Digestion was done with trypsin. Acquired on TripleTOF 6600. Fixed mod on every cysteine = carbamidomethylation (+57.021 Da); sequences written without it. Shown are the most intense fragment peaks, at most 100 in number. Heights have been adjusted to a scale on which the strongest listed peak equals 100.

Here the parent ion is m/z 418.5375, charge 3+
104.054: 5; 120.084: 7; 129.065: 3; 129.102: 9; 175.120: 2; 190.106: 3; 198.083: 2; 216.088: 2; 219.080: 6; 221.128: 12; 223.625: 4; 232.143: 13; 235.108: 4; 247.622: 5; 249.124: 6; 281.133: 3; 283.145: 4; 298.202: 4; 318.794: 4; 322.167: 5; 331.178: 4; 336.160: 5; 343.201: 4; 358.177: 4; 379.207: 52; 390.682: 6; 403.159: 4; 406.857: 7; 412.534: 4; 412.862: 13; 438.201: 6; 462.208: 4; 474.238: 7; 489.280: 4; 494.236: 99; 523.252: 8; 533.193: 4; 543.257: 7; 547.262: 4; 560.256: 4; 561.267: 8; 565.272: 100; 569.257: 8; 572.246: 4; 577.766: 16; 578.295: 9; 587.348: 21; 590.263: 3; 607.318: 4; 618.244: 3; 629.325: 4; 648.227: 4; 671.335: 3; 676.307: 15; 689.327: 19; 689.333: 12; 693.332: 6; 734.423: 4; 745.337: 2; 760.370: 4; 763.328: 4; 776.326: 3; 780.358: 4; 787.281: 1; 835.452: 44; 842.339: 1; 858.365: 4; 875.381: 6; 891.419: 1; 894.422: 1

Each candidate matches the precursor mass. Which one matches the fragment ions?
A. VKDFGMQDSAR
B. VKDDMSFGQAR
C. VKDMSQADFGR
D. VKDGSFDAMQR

C - VKDMSQADFGR. Count the b and y ions that match: 3 for A, 5 for B, 19 for C and 3 for D.

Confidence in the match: secure, 99%
Assigned peaks: {"y5": 565.272, "y4": 494.236, "y3": 379.207, "b6": 689.327, "y10 2+": 577.766, "y6-NH3": 676.307, "y2": 232.143, "precursor-NH3 3+": 412.862, "b5": 561.267, "y10-NH3 2+": 569.257, "b4": 474.238, "b5-H2O": 543.257, "imm F": 120.084, "MS internal": 219.080, "y7 2+": 390.682, "b8 2+": 438.201, "y6": 693.332, "b8": 875.381, "b6-H2O 2+": 336.160, "imm M": 104.054, "y4 2+": 247.622, "precursor-H2O 3+": 412.534, "y5 2+": 283.145, "b3": 343.201, "b7": 760.370, "y7-NH3": 763.328, "y7": 780.358, "b8-NH3": 858.365, "y5-H2O": 547.262, "y3 2+": 190.106, "y1": 175.120}